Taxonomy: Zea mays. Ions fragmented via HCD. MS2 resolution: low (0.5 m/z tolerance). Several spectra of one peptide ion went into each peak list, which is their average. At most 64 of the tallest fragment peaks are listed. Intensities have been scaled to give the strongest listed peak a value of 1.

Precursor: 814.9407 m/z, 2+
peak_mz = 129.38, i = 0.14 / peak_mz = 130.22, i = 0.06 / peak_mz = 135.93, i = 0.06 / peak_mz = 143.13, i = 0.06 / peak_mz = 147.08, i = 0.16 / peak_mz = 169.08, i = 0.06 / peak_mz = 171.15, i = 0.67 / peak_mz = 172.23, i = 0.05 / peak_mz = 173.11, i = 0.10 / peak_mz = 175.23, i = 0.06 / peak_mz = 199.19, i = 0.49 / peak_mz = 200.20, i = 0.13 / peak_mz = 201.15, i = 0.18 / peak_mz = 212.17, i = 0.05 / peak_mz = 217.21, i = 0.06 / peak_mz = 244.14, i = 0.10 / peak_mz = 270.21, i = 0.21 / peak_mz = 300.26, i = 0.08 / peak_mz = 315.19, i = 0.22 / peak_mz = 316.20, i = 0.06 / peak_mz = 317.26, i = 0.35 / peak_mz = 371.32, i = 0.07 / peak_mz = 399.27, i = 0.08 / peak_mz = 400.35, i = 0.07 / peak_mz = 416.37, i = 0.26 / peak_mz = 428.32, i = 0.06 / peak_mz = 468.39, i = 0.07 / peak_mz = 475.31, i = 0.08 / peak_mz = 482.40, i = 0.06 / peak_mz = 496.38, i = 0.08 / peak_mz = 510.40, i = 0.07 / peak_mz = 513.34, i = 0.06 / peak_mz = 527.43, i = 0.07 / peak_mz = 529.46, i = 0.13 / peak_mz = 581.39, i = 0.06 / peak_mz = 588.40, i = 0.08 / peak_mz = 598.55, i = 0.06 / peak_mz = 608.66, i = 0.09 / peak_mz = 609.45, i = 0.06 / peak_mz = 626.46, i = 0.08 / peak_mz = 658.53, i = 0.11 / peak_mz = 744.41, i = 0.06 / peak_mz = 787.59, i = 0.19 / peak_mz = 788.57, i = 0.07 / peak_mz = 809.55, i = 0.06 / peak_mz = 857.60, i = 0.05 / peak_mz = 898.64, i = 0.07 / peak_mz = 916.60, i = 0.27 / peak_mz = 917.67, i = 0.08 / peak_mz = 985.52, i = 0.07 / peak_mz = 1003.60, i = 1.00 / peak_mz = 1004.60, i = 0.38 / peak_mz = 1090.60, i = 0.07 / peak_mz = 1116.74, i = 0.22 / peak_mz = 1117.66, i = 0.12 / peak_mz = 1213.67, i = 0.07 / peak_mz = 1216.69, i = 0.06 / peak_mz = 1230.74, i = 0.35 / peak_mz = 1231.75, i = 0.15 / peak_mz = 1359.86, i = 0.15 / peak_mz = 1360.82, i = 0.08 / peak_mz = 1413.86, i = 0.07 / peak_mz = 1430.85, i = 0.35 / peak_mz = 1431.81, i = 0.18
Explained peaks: 147.08 is y1; 317.26 is y3; 416.37 is y4; 529.46 is y5; 658.53 is y6; 787.59 is y7; 916.60 is y8; 1003.60 is y9; 1116.74 is y10; 1230.74 is y11; 1359.86 is y12; 1430.85 is y13; 199.19 is b2; 270.21 is b3; 399.27 is b4; 513.34 is b5; 626.46 is b6; 300.26 is y3-NH3; 898.64 is y8-H2O; 985.52 is y9-H2O; 1413.86 is y13-NH3; 496.38 is b5-NH3; 171.15 is a2; 371.32 is a4; 598.55 is a6; 788.57 is y7 isotope; 917.67 is y8 isotope; 1004.60 is y9 isotope; 1117.66 is y10 isotope; 1231.75 is y11 isotope; 1360.82 is y12 isotope; 1431.81 is y13 isotope
Best candidate: VVAENLSEEEIVGLK (confidence 0.99)
Elemental formula: C71H121N17O26
Matched intensity: 72%
Backbone bonds with an ion: 12 of 14
Order not shown by the fragments: G13-L14